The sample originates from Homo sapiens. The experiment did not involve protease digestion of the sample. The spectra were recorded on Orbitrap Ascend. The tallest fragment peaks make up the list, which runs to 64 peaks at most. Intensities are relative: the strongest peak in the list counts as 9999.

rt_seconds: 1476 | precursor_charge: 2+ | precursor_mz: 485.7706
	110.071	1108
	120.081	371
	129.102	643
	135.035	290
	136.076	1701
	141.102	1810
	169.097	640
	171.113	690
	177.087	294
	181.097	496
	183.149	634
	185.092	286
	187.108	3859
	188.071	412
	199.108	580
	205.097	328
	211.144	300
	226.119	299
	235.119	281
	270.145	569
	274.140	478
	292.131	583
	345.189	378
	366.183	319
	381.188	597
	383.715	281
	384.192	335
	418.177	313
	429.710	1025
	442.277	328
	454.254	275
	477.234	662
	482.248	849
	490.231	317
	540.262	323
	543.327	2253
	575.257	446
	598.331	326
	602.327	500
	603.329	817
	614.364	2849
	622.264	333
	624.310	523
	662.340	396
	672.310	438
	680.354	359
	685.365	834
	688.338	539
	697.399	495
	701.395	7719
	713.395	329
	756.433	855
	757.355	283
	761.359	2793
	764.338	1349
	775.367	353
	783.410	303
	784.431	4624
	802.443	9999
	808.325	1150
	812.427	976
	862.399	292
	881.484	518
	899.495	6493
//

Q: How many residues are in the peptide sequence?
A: 10 amino acid residues.

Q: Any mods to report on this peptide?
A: Nope.

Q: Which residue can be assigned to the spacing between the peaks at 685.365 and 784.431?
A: The gap amounts to 99.066; the matching residue is valine (V) at residue mass 99.068.

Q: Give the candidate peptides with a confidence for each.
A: APTSATRVPA (high, 99%)

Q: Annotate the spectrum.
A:
mz,ion
141.102,a(2)+
169.097,b(2)+
171.113,PT-CO internal
181.097,PT-H2O internal
187.108,y(2)+
199.108,PT internal
270.145,b(3)+
383.715,b(8)-H2O++
442.277,y(4)+
543.327,y(5)+
614.364,y(6)+
685.365,b(7)+
701.395,y(7)+
756.433,a(8)+
784.431,b(8)+
802.443,y(8)+
881.484,b(9)+
899.495,y(9)+

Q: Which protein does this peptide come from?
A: Eukaryotic translation initiation factor 2-alpha kinase 3 (EIF2AK3, Q9NZJ5), residues 52 to 61.

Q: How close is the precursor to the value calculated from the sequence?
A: Using the theoretical m/z of 485.7694, one obtains an error of +2.4 ppm.

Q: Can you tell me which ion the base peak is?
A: The ion y(8)+ gives the peak at m/z 802.443; it corresponds to the last 8 residues (TSATRVPA), charge 1+.